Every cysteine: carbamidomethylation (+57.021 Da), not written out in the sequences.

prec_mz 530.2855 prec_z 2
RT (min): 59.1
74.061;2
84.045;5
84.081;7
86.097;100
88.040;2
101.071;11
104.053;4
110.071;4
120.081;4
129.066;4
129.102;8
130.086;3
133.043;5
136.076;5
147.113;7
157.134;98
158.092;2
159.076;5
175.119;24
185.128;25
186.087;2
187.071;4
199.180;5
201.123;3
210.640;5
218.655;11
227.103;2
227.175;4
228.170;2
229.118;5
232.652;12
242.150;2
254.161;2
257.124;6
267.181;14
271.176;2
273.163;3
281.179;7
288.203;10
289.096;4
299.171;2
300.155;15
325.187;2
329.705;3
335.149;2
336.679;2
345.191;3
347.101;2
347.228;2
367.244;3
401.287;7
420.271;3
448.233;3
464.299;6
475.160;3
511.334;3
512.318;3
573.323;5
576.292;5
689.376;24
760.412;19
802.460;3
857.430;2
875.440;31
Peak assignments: 84.045: immonium Q-NH3; 86.097: immonium L/I; 88.040: immonium D; 101.071: immonium Q; 133.043: immonium C(cam); 157.134: a2; 158.092: y1-NH3; 159.076: int(DA-CO); 175.119: y1; 185.128: b2; 187.071: int(DA); 199.180: int(II-CO); 201.123: int(LD-CO); 227.175: int(II); 229.118: int(LD); 242.150: int(QI); 271.176: y2-NH3; 288.203: y2; 289.096: int(CQ); 300.155: b3; 336.679: y5-NH3²⁺; 345.191: y5²⁺; 347.101: int(DAC); 401.287: y3; 475.160: int(DACQ); 511.334: y4-H2O; 512.318: y4-NH3; 689.376: y5; 760.412: y6; 857.430: y7-H2O; 875.440: y7
Leading candidate: ALDACQIIR
Confidence: 0.99
Modified residues: only the fixed ones
Calculated mass: 1058.5543 Da
Precursor error: +2.1 ppm
Bonds covered: 6 of 8
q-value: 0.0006
Source protein: Pseudouridine-5'-phosphatase (pudp, A0A8C4DZL1)
Protein's organism: Dicentrarchus labrax
Neutral mass: 1058.556 Da

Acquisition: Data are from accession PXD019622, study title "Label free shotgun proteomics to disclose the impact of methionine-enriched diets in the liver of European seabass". Taxonomy: Dicentrarchus labrax. Sample details: material: liver; time: 85 days of feeding. The proteins were cleaved with trypsin. These spectra were measured on Q Exactive.